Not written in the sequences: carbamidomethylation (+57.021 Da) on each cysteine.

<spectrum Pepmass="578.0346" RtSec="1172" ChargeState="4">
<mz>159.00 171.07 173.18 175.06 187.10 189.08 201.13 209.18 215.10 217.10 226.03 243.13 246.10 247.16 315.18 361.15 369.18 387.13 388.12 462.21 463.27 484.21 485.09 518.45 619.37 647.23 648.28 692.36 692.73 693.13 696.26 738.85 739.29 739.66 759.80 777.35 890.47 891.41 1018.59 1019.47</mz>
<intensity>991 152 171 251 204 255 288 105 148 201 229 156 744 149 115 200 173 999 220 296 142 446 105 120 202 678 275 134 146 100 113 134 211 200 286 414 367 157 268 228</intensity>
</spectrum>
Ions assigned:
mz,ion
175.06,y1
246.10,y2
361.15,y3
462.21,y4
777.35,y7
890.47,y8
1018.59,y9
739.29,y13^2
387.13,b3
484.21,b4
647.23,b5
369.18,b3-18
159.00,immonium W
388.12,b3+i
485.09,b4+i
648.28,b5+i
891.41,y8+i
Peptide matches:
  RDDPYWSENKKLSLDTDAR - confident
Modifications: none | Chemical formula: C99H153N29O35 | Calculated monoisotopic mass: 2308.1084 Da | Error: +0.4 ppm | Explained intensity: 63% | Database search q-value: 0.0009 | Protein's organism: Homo sapiens | Order not shown by the fragments: R1-D3, S7-K10, S13-D15

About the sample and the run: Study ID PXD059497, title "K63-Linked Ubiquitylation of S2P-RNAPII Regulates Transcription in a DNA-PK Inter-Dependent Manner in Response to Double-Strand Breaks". Sample species: Homo sapiens. The sample: strain: U2OS; material: cell lysate immunoprecipitate; treatment: neocarzinostatin; time: 2 h; antibody: control IgG; extract: immunoprecipitation, on-bead digestion. The digest was prepared with trypsin. The fragmentation method was HCD, and the measurements were made on Orbitrap Fusion Lumos. The fragment scans are low resolution (about ±0.5 m/z).